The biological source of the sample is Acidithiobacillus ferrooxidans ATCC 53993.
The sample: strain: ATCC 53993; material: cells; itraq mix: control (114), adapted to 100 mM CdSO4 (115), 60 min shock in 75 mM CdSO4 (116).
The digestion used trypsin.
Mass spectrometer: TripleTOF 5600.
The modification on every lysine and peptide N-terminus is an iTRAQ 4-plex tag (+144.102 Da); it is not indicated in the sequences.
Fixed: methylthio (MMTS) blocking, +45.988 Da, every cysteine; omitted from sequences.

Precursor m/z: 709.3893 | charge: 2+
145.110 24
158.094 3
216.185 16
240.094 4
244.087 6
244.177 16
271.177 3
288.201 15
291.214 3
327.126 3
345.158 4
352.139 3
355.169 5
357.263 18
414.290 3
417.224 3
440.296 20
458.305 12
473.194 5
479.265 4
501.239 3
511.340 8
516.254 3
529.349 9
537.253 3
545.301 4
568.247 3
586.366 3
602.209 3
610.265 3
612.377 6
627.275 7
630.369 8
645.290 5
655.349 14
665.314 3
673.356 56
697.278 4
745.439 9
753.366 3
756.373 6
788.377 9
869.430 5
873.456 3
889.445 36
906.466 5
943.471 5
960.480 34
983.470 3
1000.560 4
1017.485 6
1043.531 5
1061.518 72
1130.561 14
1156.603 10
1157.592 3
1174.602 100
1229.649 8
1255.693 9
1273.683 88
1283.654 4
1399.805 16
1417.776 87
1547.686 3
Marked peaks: 288.20 y_2, 545.30 y_4, 673.36 y_5, 788.38 y_6, 889.45 y_7, 960.48 y_8, 1061.52 y_9, 1174.60 y_10, 244.18 b_1, 357.26 b_2, 458.31 b_3, 529.35 b_4, 1130.56 b_9, 158.09 y_1-NH3, 271.18 y_2-NH3, 655.35 y_5-H2O, 1043.53 y_9-H2O, 1156.60 y_10-H2O, 1157.59 y_10-NH3, 440.30 b_3-H2O, 511.34 b_4-H2O, 612.38 b_5-H2O, 216.19 a_1, 1417.78 precursor, 473.19 internal TDQQ, 145.11 tag ion
Likeliest peptide: VLTATDQQELR (prob. 99%)
Calculated monoisotopic mass: 1416.7694 Da
Error: -3.8 ppm
Explained intensity: 69%
Backbone bonds with an ion: 8 of 10
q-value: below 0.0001
Observed mass: 1416.764 Da